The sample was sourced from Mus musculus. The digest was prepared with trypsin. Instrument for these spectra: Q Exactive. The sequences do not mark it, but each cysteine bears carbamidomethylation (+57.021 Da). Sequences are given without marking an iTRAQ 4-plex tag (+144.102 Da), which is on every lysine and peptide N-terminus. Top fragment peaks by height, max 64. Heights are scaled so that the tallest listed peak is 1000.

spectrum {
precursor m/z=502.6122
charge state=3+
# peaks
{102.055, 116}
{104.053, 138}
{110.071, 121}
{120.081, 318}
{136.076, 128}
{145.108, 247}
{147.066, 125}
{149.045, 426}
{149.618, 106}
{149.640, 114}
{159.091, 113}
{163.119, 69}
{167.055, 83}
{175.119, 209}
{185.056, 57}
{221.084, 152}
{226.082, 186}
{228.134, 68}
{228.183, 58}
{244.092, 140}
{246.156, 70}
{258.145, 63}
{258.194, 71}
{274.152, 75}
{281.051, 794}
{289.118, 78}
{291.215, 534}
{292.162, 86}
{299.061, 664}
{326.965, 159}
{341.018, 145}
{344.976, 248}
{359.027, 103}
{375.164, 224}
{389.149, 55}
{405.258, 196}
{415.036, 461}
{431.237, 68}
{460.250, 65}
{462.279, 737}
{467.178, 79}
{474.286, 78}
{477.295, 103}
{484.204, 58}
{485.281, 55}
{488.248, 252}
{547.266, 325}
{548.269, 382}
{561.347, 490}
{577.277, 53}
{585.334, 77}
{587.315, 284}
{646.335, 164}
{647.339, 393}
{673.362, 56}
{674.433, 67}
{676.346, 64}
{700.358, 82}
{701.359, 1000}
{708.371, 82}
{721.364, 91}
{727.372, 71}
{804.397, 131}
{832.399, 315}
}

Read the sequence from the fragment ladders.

The neutral mass of the precursor (m/z 502.6122, 3+) is 1504.815 Da.

Starting from water plus a proton (19.018), the y series reads from the C-terminus:
y1 291.215: +272.197 = K(+144.10)
y2 405.258: +114.043 = N
y3 462.279: +57.021 = G
y4 561.347: +99.068 = V
y5 674.433: +113.086 = L/I
Remaining mass between the last y ion and MH+: 831.39 = an unassigned stretch

b ions in order from the N-terminus, measured from a proton (1.007):
b2 375.164: +374.157 = perhaps D + D, after taking off the terminal +144.10
b3 488.248: +113.084 = L/I
b4 587.315: +99.067 = V
b5 701.359: +114.044 = N
b6 832.399: +131.040 = M

These singly charged ions give only part of the sequence: [374.157]LVNMLVGNK. Read L as L or I.

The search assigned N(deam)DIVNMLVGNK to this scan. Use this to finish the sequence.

- (itraq4)-N(deam)D: calculated 374.156, observed 374.157
Whole peptide: calculated 1504.816 Da, measured 1504.815.

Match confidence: very high, 98%
Assignments: b5 = 701.359, y3 = 462.279, y1 = 291.215, y4 = 561.347, b6 = 832.399, b4 = 587.315, b3 = 488.248, cleaved tag = 145.108, b2 = 375.164, y2 = 405.258, Imm-M = 104.053, y5 = 674.433, a3 = 460.250, a5 = 673.362